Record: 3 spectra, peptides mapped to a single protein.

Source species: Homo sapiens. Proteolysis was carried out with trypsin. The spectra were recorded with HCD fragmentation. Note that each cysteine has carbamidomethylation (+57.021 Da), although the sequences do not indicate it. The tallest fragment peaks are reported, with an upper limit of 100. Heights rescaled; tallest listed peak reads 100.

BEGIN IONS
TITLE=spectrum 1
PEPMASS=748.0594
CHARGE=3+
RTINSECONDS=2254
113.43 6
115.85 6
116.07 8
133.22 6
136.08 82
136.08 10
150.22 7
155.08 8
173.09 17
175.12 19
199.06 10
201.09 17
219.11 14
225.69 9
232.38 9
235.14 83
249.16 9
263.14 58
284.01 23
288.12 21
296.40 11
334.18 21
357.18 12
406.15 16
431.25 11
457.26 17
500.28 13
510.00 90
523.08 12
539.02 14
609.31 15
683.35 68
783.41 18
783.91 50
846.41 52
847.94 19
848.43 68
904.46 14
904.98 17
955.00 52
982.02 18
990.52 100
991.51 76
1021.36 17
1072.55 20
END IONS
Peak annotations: 175.12 (y1 +R), 457.26 (y4 +QPG), 683.35 (y6 +PE), 846.41 (y7 +Y), 783.41 (y13(2+)), 847.94 (y14(2+) +E), 904.46 (y15(2+) +L), 955.00 (y16(2+) +T), 990.52 (y17(2+) +A), 263.14 (b2 +VY), 334.18 (b3 +A), 982.02 (y17-NH3(2+)), 235.14 (a2), 155.08 (internal PG), 173.09 (internal AT), 201.09 (internal EA), 136.08 (imm(Y))
Call: VYATLEAYTKQKYPEQPGR
ID confidence: 0.99

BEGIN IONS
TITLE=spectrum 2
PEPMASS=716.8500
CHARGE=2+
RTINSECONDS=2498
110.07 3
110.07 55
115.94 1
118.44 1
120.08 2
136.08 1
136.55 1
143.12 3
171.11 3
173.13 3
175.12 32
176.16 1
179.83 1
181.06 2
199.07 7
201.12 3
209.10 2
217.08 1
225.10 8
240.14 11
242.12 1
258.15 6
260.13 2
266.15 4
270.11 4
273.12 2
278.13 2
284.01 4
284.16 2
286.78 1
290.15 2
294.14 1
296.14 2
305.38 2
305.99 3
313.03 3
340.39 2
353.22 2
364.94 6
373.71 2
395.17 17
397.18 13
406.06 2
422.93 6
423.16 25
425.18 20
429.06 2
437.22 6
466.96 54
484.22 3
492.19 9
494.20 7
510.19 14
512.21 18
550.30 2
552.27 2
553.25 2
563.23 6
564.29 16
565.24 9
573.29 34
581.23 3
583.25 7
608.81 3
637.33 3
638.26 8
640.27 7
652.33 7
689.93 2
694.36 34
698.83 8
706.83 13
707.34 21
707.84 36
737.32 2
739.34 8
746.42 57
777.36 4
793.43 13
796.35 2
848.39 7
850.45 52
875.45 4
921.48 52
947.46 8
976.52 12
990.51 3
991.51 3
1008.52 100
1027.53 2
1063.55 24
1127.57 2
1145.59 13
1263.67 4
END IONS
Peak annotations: 175.12 (y1 +R), 290.15 (y2 +D), 437.22 (y3 +F), 550.30 (y4 +I), 637.33 (y5 +S), 694.36 (y6 +G), 793.43 (y7 +V), 850.45 (y8 +G), 921.48 (y9 +A), 1008.52 (y10 +S), 1145.59 (y11 +H), 573.29 (y11(2+)), 608.81 (y12(2+) +A), 652.33 (y13(2+) +S), 217.08 (b2 +[Acetyl]-SS), 425.18 (b4 +AH), 512.21 (b5 +S), 583.25 (b6 +A), 640.27 (b7 +G), 739.34 (b8 +V), 796.35 (b9 +G), 273.12 (y2-NH3), 990.51 (y10-H2O), 1127.57 (y11-H2O), 564.29 (y11-H2O(2+)), 199.07 (b2-H2O), 270.11 (b3-H2O), 494.20 (b5-H2O), 565.24 (b6-H2O), 260.13 (a3), 397.18 (a4), 484.22 (a5), 707.84 (prec-H2O(2+)), 173.13 (internal SI-CO), 201.12 (internal SI), 209.10 (internal AH), 225.10 (internal HS), 240.14 (internal GSI-H2O), 258.15 (internal GSI), 278.13 (internal SAH-H2O), 296.14 (internal SAH), 110.07 (imm(H)), 120.08 (imm(F))
Call: [Acetyl]-SSAHSAGVGSIFDR
ID confidence: 0.99

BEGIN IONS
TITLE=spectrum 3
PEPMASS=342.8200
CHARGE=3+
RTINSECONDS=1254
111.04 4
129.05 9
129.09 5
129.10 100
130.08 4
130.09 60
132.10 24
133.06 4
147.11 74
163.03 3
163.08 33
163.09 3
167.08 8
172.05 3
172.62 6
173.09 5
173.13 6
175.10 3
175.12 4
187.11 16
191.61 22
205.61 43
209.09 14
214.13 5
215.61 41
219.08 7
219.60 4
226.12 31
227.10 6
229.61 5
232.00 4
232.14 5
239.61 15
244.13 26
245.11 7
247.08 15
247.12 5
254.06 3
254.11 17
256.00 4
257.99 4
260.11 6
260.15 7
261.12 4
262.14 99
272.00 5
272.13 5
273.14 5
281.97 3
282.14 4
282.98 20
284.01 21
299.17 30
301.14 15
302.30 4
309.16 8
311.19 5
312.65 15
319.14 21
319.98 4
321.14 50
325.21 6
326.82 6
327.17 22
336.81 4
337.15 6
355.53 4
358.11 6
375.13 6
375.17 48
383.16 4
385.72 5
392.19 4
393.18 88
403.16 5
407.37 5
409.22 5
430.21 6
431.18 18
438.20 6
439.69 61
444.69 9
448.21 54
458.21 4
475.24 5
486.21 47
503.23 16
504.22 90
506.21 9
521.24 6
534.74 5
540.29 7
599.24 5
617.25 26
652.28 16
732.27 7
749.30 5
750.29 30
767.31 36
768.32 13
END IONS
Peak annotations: 147.11 (y1 +K), 262.14 (y2 +D), 393.18 (y3 +M), 521.24 (y4 +Q), 261.12 (y4(2+)), 652.28 (y5 +M), 767.31 (y6 +D), 448.21 (y7(2+) +K), 260.15 (b2 +MK), 375.17 (b3 +D), 506.21 (b4 +M), 383.16 (b6(2+) +QM), 129.10 (y1-H2O), 130.09 (y1-NH3), 244.13 (y2-H2O), 245.11 (y2-NH3), 503.23 (y4-H2O), 504.22 (y4-NH3), 749.30 (y6-H2O), 750.29 (y6-NH3), 439.69 (y7-NH3(2+)), 617.25 (b5-NH3), 219.08 (internal DM-CO), 247.08 (internal DM), 260.11 (internal MQ)
Call: MKDMQMDK
ID confidence: 0.99

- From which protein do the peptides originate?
  Retinoic acid receptor RXR-gamma (RXRG, P48443).

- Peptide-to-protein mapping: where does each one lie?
  SSAHSAGVGSIFDR (336-349), MKDMQMDK (358-365), VYATLEAYTKQKYPEQPGR (397-415).

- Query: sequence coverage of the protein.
  41 of 463 amino acid residues (9%).